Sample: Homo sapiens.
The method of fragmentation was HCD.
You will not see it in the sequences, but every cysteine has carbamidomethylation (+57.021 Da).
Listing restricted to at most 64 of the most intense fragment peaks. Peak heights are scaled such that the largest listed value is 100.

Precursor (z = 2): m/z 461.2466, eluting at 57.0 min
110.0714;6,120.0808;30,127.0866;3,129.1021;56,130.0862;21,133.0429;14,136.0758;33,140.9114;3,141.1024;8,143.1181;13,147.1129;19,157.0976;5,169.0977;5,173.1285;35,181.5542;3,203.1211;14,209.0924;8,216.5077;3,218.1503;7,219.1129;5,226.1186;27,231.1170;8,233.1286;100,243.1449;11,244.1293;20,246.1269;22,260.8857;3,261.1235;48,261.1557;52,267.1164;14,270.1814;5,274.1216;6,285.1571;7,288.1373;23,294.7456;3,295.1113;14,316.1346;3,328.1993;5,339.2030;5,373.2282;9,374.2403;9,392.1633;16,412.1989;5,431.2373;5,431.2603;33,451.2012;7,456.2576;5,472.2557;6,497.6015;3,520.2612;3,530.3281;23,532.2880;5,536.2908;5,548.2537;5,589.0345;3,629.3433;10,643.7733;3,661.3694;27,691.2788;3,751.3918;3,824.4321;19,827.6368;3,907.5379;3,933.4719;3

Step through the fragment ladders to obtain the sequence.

From precursor m/z 461.2466 and charge 2+, the neutral mass comes to 920.479 Da.

y series | from C-terminus | start H2O + H+ (19.018):
y1 147.1129: +128.0951 = K
y2 261.1557: +114.0428 = N
y3 374.2403: +113.0846 = L/I
y4 431.2603: +57.0200 = G
y5 530.3281: +99.0678 = V
y6 661.3694: +131.0413 = M
y7 824.4321: +163.0627 = Y
MH+ exceeds the last y ion by 97.05, corresponding to P

The b series is read from the N-terminus and starts from a proton (1.007):
b2 261.1235: +260.1162 = tentatively L/I + M(+15.99), or P + Y, order unknown
b3 392.1633: +131.0398 = M
b(n) 548.2537: +156.0904 = tentatively R, or G + V, order unknown
Delta (MH+ - H2O - last b): 355.22 = an unresolved gap

It matches PYMVGINK, which is 920.479 Da by calculation. These steps cannot tell L from I.

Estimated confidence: secure
Assignments: {"233.1286": "a2", "129.1021": "y1-H2O", "261.1557": "y2", "261.1235": "b2", "136.0758": "imm. Y", "431.2603": "y4", "661.3694": "y6", "288.1373": "int. MVG", "530.3281": "y5", "130.0862": "y1-NH3", "244.1293": "y2-NH3", "824.4321": "y7", "147.1129": "y1", "392.1633": "b3", "203.1211": "int. MV-CO", "295.1113": "int. YM", "267.1164": "int. YM-CO", "243.1449": "y2-H2O", "374.2403": "y3", "231.1170": "int. MV", "451.2012": "int. YMVG", "285.1571": "int. GIN", "157.0976": "int. VG", "270.1814": "int. VGI", "548.2537": "b5", "520.2612": "a5"}